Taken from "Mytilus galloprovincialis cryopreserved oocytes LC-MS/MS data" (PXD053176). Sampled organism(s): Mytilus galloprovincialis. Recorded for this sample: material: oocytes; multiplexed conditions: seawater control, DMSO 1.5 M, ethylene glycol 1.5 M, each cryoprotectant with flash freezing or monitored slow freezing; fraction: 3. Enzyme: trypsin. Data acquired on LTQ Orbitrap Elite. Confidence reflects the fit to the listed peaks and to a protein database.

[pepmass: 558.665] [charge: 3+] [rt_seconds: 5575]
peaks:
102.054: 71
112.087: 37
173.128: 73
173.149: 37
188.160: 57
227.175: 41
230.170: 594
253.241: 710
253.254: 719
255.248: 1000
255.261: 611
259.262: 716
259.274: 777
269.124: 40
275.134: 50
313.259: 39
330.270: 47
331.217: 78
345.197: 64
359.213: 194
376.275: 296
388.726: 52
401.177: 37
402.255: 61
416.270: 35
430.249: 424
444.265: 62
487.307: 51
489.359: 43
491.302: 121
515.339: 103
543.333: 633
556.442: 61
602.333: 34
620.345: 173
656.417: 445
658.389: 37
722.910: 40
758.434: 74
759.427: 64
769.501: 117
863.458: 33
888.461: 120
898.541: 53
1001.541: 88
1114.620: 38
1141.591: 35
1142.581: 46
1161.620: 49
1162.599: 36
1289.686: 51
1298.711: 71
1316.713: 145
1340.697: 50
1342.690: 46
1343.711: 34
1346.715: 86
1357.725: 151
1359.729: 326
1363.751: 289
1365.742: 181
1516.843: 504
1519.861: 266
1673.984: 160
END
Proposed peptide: (tmt)-EAILLEREDK(tmt)
Posterior probability: 99%
Modifications: a TMT 6/10/11-plex tag on the N-terminus and a TMT 6/10/11-plex tag on K10 | Elemental formula: C68[13C]8H130N16[15N]2O23 | Share of listed intensity explained: 35% | Bonds covered: 9 of 9 | Source protein: ATP synthase F(0) complex subunit e, mitochondrial (MGAL_10B020123, A0A8B6H2X2) | Location: 41-50 | Protein's organism: Mytilus galloprovincialis | Neutral mass: 1672.973 Da
Interpreted peaks:
543.33 b3
230.17 tag ion
656.42 b4
430.25 b2
376.28 y1
359.21 b1
620.35 y3
1673.98 precursor
491.30 y2
888.46 y5-17
769.50 b5
515.34 a3
1001.54 y6-17
331.22 a1
758.43 y4-18
1298.71 b9
102.05 imm. E
402.26 a2
898.54 b6
388.73 y4^2
1114.62 y7-17
401.18 internal RED
658.39 y9^2
112.09 imm. R-17
602.33 y3-18